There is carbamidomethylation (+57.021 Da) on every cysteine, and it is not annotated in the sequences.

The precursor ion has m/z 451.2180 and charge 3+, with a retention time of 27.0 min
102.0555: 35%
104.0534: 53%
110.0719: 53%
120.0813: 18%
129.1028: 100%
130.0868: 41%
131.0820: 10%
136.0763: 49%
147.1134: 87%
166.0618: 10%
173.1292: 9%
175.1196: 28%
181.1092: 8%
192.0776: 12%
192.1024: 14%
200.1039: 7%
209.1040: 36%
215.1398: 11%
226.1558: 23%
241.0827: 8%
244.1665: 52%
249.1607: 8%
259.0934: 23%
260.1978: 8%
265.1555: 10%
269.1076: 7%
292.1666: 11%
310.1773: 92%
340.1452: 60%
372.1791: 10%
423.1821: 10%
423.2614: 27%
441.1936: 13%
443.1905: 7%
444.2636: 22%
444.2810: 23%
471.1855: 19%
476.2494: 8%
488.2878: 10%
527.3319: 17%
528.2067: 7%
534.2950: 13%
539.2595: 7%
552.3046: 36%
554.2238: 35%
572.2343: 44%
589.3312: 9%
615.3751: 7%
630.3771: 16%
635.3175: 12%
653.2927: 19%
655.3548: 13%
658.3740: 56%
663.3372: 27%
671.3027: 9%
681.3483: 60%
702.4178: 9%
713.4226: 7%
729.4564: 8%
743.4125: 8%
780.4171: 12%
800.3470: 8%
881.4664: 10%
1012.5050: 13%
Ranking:
1. MAHMTVEEIYK [firm]
Molecular formula: C59H94N14O18S2
Matched intensity: 68%
From protein: Flotillin-1 (FLOT1, O75955)
Organism: Homo sapiens
Neutral mass: 1350.632 Da
Residues the ladder does not order: M1-H3
Peak assignments: Imm-E at 102.0555; Imm-M at 104.0534; Imm-H at 110.0719; y1-H2O at 129.1028; y1-NH3 at 130.0868; Imm-Y at 136.0763; y1 at 147.1134; int AH-CO at 181.1092; int AH at 209.1040; int EE-H2O at 241.0827; int EE at 259.0934; int HM at 269.1076; y2-H2O at 292.1666; y2 at 310.1773; b3 at 340.1452; int EEI at 372.1791; y3 at 423.2614; int AHMT at 441.1936; a4 at 443.1905; b4 at 471.1855; y4-H2O at 534.2950; y4 at 552.3046; b5-H2O at 554.2238; b5 at 572.2343; b6-H2O at 653.2927; y5-H2O at 663.3372; b6 at 671.3027; y5 at 681.3483; y6 at 780.4171; b7 at 800.3470; y7 at 881.4664; y8 at 1012.5050

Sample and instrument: organism=Homo sapiens. Sample details: clinical group: histologically normal; time: adult; material: monocytes; extract: basic reversed-phase peptide fractionation; method: basic reversed-phase fractionation, LTQ Orbitrap Velos; fraction: 04. The spectra were recorded with HCD fragmentation.